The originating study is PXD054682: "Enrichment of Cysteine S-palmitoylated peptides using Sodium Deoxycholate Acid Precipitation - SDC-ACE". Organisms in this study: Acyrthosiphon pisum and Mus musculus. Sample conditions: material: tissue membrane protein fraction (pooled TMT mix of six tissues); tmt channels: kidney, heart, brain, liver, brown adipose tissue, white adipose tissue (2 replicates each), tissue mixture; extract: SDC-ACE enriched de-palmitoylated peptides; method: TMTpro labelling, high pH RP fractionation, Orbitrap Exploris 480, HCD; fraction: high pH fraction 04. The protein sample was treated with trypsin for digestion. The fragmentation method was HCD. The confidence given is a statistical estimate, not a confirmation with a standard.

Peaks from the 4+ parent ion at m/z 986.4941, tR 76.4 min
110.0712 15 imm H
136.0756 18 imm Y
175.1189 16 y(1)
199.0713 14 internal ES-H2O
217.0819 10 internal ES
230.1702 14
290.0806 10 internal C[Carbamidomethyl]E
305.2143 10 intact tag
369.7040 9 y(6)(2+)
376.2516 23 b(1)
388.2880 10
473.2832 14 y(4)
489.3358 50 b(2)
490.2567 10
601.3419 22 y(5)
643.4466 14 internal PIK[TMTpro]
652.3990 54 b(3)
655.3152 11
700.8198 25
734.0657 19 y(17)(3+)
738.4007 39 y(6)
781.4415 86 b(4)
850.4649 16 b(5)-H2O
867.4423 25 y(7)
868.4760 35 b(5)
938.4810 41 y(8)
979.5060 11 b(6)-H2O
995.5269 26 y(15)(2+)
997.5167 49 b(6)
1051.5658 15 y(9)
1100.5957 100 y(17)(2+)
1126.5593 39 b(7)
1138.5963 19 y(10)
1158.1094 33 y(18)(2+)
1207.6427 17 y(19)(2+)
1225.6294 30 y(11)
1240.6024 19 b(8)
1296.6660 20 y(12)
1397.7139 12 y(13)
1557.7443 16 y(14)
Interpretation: [TMTpro]-ALYESEENC[Carbamidomethyl]EVDPIK[TMTpro]C[Carbamidomethyl]TASSLAEHQANLR
How sure: high
Calculated monoisotopic mass: 3941.9385 Da
Error: +2.2 ppm
Bond coverage: 24 of 28
From protein: Ras/Rap GTPase-activating protein SynGAP (Syngap1, F6SEU4)
Organism: Mus musculus
Residues whose order the peaks leave open: C9-E10, P13-I14, A26-L28